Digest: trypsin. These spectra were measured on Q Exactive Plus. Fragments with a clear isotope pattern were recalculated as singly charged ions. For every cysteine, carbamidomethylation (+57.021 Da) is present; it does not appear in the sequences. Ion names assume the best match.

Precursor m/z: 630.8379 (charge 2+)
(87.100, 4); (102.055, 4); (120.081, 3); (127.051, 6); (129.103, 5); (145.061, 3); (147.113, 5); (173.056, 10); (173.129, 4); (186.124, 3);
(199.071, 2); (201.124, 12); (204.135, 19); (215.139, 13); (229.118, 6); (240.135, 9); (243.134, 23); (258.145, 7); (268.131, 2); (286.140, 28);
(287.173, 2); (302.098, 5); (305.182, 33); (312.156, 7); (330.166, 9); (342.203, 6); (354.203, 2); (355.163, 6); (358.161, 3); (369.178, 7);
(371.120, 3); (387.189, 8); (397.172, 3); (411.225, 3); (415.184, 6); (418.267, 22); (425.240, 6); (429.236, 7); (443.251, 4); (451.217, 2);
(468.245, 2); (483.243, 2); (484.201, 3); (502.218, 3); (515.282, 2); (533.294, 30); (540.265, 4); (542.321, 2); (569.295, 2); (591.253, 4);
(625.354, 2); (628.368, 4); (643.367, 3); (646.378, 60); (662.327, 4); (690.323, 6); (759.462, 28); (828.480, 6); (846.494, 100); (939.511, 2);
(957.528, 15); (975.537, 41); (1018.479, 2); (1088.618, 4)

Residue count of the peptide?
12 amino acid residues.

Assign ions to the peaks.
147.113 (y1), 204.135 (y2), 305.182 (y3), 418.267 (y4), 533.294 (y5), 646.378 (y6), 759.462 (y7), 846.494 (y8), 975.537 (y9), 1088.618 (y10), 173.056 (b2), 286.140 (b3), 415.184 (b4), 502.218 (b5), 129.103 (y1-H2O), 186.124 (y2-H2O), 287.173 (y3-H2O), 515.282 (y5-H2O), 628.368 (y6-H2O), 828.480 (y8-H2O), 957.528 (y9-H2O), 268.131 (b3-H2O), 397.172 (b4-H2O), 484.201 (b5-H2O), 145.061 (a2), 258.145 (a3), 387.189 (a4), 173.129 (int(SI-CO)), 201.124 (int(SI)), 215.139 (int(LT)), 229.118 (int(DL)), 243.134 (int(LE)), 312.156 (int(LES-H2O)), 330.166 (int(LES)), 342.203 (int(ILD)), 358.161 (int(DLE)), 429.236 (int(SILD)), 443.251 (int(LESI)), 102.055 (imm. E)

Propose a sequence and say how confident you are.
{"GDLESILDLTGK": 0.99}

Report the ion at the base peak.
At m/z 846.494 the ion is y8, which denotes the last 8 residues (SILDLTGK), charge 1+.